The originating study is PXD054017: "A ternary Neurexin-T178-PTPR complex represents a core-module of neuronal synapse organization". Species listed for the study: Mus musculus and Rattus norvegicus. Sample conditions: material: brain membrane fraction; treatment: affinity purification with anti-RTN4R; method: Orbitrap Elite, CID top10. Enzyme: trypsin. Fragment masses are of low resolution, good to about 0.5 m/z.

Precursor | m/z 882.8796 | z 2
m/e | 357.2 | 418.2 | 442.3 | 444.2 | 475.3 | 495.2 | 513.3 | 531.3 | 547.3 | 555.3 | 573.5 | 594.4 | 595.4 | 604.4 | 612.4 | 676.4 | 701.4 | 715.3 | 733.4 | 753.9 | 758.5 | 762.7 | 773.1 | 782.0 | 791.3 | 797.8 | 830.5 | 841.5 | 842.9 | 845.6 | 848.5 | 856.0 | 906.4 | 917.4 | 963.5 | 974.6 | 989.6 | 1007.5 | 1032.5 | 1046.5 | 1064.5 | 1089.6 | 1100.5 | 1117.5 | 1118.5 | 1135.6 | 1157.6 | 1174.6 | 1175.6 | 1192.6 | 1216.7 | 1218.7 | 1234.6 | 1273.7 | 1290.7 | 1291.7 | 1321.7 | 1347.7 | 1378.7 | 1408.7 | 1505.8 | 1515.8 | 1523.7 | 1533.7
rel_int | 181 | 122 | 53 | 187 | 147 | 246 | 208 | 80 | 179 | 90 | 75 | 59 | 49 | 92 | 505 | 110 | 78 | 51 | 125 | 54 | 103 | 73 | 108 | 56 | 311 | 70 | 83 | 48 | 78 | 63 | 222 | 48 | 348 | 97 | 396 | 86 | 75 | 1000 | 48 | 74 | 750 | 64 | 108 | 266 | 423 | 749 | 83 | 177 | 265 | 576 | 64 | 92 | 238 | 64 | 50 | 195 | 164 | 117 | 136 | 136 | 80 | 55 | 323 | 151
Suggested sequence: [+57.0215]-IADSSVQTDDEEGEGR
Confidence in the match: fairly high, 85%
Lower-ranked matches: none
Molecular formula: C68H109N21O34 | Intensity explained: 59% | Backbone bonds with an ion: 13 of 15 | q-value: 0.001 | Observed mass: 1763.745 Da | Residues the ladder does not order: G13-E14, G15-R16
Ions assigned:
y4 418.2
y5 547.3
y6 676.4
y7 791.3
y8 906.4
y9 1007.5
y10 1135.6
y11 1234.6
y12 1321.7
y13 1408.7
y14 1523.7
y15^2 797.8
b3 357.2
b4 444.2
b5 531.3
b7 758.5
b9 974.6
b10 1089.6
b11 1218.7
b12 1347.7
b14 1533.7
y9-H2O 989.6
y9-H2O^2 495.2
y10-H2O 1117.5
y10-NH3 1118.5
y11-H2O 1216.7
b5-H2O 513.3
b6-H2O 612.4
b8-H2O 841.5
b14-H2O 1515.8